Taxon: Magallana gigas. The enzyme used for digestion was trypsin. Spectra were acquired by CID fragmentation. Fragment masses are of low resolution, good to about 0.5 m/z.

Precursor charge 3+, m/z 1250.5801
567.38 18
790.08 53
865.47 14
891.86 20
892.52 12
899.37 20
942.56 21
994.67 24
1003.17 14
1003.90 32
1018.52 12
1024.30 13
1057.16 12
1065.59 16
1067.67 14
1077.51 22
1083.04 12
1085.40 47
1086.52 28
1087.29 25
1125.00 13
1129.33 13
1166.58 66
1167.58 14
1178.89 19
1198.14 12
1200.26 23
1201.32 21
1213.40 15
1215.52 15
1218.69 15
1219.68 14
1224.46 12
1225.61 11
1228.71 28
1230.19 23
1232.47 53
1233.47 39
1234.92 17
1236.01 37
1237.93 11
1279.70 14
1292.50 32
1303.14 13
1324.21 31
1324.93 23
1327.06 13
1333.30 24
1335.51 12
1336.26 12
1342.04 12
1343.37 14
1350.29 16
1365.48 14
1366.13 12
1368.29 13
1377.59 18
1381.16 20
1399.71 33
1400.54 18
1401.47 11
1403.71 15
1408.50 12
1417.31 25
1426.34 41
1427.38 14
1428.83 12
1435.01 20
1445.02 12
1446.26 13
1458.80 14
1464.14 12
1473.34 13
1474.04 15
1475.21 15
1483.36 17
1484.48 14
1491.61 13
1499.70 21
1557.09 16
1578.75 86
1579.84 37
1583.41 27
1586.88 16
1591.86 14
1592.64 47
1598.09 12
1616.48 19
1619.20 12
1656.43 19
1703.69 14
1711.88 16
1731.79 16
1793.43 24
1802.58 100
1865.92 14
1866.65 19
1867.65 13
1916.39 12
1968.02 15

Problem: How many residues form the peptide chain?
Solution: 33 amino acid residues.

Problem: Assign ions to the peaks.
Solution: 567.38 y(4), 790.08 y(14) 2+, 865.47 y(7), 891.86 y(16) 2+, 899.37 b(8), 942.56 y(17) 2+, 1003.90 b(18)-H2O 2+, 1024.30 y(18) 2+, 1065.59 y(9), 1067.67 y(19) 2+, 1085.40 b(9), 1125.00 y(20) 2+, 1166.58 y(10), 1167.58 y(10) iso1, 1232.47 y(22) 2+, 1236.01 b(22) 2+, 1279.70 y(11), 1292.50 b(23) 2+, 1324.21 y(24)-H2O 2+, 1333.30 y(24) 2+, 1343.37 b(24) 2+, 1426.34 y(25) 2+, 1578.75 y(14), 1579.84 y(14) iso1, 1583.41 b(29)-H2O 2+, 1592.64 b(29) 2+, 1703.69 b(15), 1711.88 b(31)-H2O 2+, 1793.43 b(32)-H2O 2+, 1802.58 b(32) 2+, 1866.65 b(16), 1867.65 b(16) iso1, 1968.02 b(17)

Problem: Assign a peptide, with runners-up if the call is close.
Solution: APEMEDILWDSLTDSYTGFPMAITAENLAEQYK
Conf.: high

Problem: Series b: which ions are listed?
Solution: b8, b9, b15, b16, b17, b22, b23, b24, b29 and b32.

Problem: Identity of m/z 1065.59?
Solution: Identity of m/z 1065.59: y(9) - the last 9 residues (AENLAEQYK), charge 1+.

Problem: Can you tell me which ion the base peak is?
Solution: Ion: b(32) 2+. m/z: 1802.58. Corresponds to the first 32 residues (APEMEDILWDSLTDSYTGFPMAITAENLAEQY), charge 2+.